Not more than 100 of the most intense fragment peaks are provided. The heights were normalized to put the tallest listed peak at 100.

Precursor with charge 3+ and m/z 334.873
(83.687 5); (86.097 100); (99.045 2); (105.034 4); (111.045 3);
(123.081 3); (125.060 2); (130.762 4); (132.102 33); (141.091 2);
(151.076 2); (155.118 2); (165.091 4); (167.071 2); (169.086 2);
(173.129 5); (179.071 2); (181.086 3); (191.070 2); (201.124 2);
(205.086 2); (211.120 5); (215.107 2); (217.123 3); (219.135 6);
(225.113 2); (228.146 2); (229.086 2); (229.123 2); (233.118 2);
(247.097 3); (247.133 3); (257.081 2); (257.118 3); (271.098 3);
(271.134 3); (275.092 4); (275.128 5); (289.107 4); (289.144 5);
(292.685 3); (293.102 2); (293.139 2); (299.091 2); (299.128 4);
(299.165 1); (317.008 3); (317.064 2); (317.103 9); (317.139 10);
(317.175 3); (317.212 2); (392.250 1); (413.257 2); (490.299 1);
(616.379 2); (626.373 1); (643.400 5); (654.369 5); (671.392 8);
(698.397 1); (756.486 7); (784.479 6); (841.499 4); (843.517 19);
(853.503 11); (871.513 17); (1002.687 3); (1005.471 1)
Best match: ARISRSISL - 99%
PTMs: none; Backbone bonds with an ion: 5 of 8; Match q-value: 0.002; Protein: WD repeat-containing protein 62 (WDR62, O43379); Location: 1221-1229; Taxon: Homo sapiens; Measured neutral mass: 1001.597 Da
Peak labels: 86.097 = imm(L/I), 132.102 = y1, 201.124 = y2-H2O, 211.120 = b2-NH3, 219.135 = y2, 228.146 = b2, 292.685 = b5^2, 643.400 = a6, 654.369 = b6-NH3, 671.392 = b6, 756.486 = a7, 784.479 = b7, 843.517 = a8, 853.503 = b8-H2O, 871.513 = b8

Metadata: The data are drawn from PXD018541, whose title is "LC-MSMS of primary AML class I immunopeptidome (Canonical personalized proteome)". organism=Homo sapiens. Proteolytic digestion was not part of the sample preparation. The spectra were recorded on Q Exactive HF.